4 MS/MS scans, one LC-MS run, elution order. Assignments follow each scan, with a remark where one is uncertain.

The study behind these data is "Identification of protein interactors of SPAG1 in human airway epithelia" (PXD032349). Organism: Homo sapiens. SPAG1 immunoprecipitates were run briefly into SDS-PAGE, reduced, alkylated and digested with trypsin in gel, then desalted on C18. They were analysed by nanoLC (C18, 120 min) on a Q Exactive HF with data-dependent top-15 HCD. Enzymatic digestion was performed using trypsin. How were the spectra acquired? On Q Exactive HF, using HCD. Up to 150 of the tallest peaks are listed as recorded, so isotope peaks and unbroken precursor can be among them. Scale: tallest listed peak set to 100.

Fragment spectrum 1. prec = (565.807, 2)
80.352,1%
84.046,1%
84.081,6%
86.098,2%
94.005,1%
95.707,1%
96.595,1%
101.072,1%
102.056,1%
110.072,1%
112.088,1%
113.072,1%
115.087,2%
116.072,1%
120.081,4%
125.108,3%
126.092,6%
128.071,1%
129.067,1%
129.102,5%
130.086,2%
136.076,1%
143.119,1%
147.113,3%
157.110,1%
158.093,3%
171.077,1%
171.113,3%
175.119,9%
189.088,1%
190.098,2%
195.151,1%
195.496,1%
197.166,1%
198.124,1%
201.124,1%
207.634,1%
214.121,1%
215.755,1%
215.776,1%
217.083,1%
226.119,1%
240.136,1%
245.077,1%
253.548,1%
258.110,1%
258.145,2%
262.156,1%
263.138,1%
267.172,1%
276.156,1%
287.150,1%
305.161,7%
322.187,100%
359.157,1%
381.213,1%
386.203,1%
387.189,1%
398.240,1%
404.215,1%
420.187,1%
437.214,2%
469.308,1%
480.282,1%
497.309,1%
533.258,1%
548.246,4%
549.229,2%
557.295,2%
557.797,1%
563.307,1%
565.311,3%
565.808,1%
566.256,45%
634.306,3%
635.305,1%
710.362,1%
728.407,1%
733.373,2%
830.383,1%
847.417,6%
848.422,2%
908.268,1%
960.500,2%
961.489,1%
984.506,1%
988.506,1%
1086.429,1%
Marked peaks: 147.113 is y(1) +K; 276.156 is y(2) +E; 404.215 is y(3) +Q; 533.258 is y(4) +E; 634.306 is y(5) +T; 733.373 is y(6) +V; 847.417 is y(7) +N; 960.500 is y(8) +L; 171.113 is b(1) +(ac)-K; 398.240 is b(3) +LN; 497.309 is b(4) +V; 984.506 is b(8); 129.102 is y(1)-H2O; 130.086 is y(1)-NH3; 258.145 is y(2)-H2O; 386.203 is y(3)-H2O; 387.189 is y(3)-NH3; 830.383 is y(7)-NH3; 267.172 is b(2)-NH3; 381.213 is b(3)-NH3; 480.282 is b(4)-NH3; 143.119 is a(1); 557.295 is prec-NH3++; 565.808 is prec++; 84.046 is immonium E-H2O; 84.081 is immonium K-NH3; 86.098 is immonium L/I; 101.072 is immonium Q; 102.056 is immonium E; 557.797 is prec-NH3++ isotope; 635.305 is y(5) isotope; 848.422 is y(7) isotope
Top hit: (ac)-KLNVTEQEK 35%

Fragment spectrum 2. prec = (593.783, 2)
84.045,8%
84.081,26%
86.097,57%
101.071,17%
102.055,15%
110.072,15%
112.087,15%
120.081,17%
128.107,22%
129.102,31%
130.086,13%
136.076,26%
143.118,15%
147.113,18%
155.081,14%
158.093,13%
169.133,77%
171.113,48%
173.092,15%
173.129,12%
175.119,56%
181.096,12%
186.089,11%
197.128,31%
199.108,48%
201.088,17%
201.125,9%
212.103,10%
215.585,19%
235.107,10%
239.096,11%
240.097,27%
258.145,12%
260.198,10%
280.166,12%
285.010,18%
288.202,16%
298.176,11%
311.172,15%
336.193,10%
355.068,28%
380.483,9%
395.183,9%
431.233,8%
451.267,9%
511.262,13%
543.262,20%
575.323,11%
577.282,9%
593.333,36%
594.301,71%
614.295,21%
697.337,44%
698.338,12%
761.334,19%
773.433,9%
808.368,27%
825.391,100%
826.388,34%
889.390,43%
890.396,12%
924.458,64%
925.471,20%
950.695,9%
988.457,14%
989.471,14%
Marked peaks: 175.119 is y(1) +R; 288.202 is y(2) +L; 451.267 is y(3) +Y; 614.295 is y(4) +M(diox); 761.334 is y(5) +M(ox); 889.390 is y(6) +Q; 988.457 is y(7) +V; 543.262 is y(8)++ +P; 199.108 is b(2) +TP; 298.176 is b(3) +V; 158.093 is y(1)-NH3; 697.337 is y(5)-CH4SO; 825.391 is y(6)-CH4SO; 924.458 is y(7)-CH4SO; 511.262 is y(8)-CH4SO++; 181.096 is b(2)-H2O; 280.166 is b(3)-H2O; 171.113 is a(2); 84.045 is immonium Q-NH3; 86.097 is immonium L/I; 101.071 is immonium Q; 112.087 is immonium R-NH3; 136.076 is immonium Y; 698.338 is y(5)-CH4SO isotope; 826.388 is y(6)-CH4SO isotope; 890.396 is y(6) isotope
Top hit: TPVQM(ox)M(diox)YLR 90%
Matched intensity: 49% | Bonds covered: 8 of 8

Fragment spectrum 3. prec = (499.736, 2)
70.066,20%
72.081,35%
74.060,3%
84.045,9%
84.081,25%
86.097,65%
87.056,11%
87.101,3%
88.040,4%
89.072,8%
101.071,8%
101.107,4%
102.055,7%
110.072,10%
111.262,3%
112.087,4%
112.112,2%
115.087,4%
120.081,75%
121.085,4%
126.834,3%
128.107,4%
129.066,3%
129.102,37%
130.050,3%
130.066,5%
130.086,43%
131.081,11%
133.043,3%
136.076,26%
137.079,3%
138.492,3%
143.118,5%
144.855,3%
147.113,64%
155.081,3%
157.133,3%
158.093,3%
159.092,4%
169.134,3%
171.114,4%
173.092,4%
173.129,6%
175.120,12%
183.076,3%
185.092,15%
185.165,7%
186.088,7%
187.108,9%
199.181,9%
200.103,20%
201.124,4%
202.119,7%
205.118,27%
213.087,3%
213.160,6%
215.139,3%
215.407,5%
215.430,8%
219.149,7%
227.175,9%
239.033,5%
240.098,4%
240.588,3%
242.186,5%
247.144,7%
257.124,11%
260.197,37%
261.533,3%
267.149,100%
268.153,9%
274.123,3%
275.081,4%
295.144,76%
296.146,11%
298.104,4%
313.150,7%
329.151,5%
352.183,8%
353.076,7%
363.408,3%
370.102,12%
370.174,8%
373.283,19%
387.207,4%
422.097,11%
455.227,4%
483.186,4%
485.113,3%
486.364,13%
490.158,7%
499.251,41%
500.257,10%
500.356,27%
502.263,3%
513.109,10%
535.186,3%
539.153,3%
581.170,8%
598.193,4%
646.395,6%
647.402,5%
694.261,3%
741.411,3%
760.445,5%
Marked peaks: 147.113 is y(1) +K; 260.197 is y(2) +L; 373.283 is y(3) +L; 486.364 is y(4) +L; 646.395 is y(5) +C(cam); 760.445 is y(6) +N; 239.033 is b(2) +SC(triox); 353.076 is b(3) +N; 513.109 is b(4) +C(cam); 129.102 is y(1)-H2O; 130.086 is y(1)-NH3; 242.186 is y(2)-H2O; 485.113 is a(4); 387.207 is C(cam)LL internal; 84.081 is immonium K-NH3; 86.097 is immonium L/I; 87.056 is immonium N; 101.107 is immonium K; 133.043 is immonium C(cam); 87.101 is immonium L/I isotope; 647.402 is y(5) isotope
Top hit: SC(triox)NC(cam)LLLK 90%
Matched intensity: 30% | Bonds covered: 6 of 7

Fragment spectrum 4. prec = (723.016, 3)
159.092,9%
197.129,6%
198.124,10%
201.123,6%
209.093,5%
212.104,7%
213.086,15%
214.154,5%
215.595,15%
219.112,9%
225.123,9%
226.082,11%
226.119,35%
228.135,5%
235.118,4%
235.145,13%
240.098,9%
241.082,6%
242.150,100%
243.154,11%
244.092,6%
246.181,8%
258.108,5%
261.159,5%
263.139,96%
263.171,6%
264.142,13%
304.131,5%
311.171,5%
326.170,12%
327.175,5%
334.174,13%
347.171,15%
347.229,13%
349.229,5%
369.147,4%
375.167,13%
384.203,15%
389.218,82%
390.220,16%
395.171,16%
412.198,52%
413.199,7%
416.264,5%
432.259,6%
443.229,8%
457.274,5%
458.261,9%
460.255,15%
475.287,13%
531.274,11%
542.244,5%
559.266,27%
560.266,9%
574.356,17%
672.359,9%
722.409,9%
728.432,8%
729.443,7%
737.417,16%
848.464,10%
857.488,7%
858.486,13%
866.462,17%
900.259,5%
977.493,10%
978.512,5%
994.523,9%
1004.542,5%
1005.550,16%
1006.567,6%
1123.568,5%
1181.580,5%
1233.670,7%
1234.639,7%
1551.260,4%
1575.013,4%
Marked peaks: 246.181 is y(2) +VK; 347.229 is y(3) +T; 475.287 is y(4) +Q; 574.356 is y(5) +V; 737.417 is y(6) +Y; 866.462 is y(7) +E; 994.523 is y(8) +Q; 1123.568 is y(9) +E; 226.119 is b(2) +(+26)-QA; 412.198 is b(3) +W; 559.266 is b(4) +F; 457.274 is y(4)-H2O; 458.261 is y(4)-NH3; 977.493 is y(8)-NH3; 209.093 is b(2)-NH3; 395.171 is b(3)-NH3; 542.244 is b(4)-NH3; 198.124 is a(2); 384.203 is a(3); 531.274 is a(4); 159.092 is immonium W; 413.199 is b(3) isotope; 560.266 is b(4) isotope
Top hit: (+26)-QAWFIENEEQEYVQTVK 90%
Matched intensity: 31% | Bonds covered: 11 of 16